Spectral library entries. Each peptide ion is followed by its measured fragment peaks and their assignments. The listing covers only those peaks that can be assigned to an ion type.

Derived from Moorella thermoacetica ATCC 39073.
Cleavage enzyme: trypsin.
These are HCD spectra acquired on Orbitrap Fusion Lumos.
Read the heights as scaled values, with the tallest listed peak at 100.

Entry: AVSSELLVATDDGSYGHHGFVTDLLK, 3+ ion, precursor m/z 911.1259
129.102 31 y1-H2O+
136.076 36 immonium Y
143.118 92 a2+
147.113 54 y1+
171.113 62 b2+
260.196 41 y2+
286.104 42 SSE-H2O internal
304.115 39 SSE internal
330.168 41 SEL internal
373.281 51 y3+
387.188 28 VATD internal
417.200 38 SSEL internal
456.210 27 b5-H2O+
474.223 34 b5+
587.307 27 b6+
589.359 32 y5+
682.380 25 b7-H2O+
700.386 26 b7+
765.887 48 y14++
766.391 67 y14++ 13C
823.404 61 y15++
880.918 26 y16++
892.515 44 y8+
931.438 24 y17++
957.943 23 y18-H2O++
966.960 100 y18++
1016.496 59 y19++
1029.582 63 y9+
1073.043 34 y20++
1223.652 27 y11+
ID confidence: 99%

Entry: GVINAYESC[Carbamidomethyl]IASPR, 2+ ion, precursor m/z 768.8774
129.102 28 a2+
136.076 22 immonium Y
157.097 7 b2+
175.119 15 y1+
186.088 7 NA internal
200.139 6 IN-CO internal
228.134 33 IN internal
270.181 6 b3+
272.172 17 y2+
299.172 12 INA internal
342.177 11 y3-NH3+
349.150 9 NAY internal
359.201 28 y3+
367.198 5 b4-NH3+
369.213 8 IASP internal
430.243 21 y4+
438.232 8 b5-NH3+
455.261 11 b5+
543.325 12 y5+
703.356 15 y6+
790.389 59 y7+
919.431 75 y8+
1082.495 100 y9+
1153.532 56 y10+
1250.549 7 y11-NH3+
1267.574 64 y11+
1380.671 7 y12+
ID confidence: 99%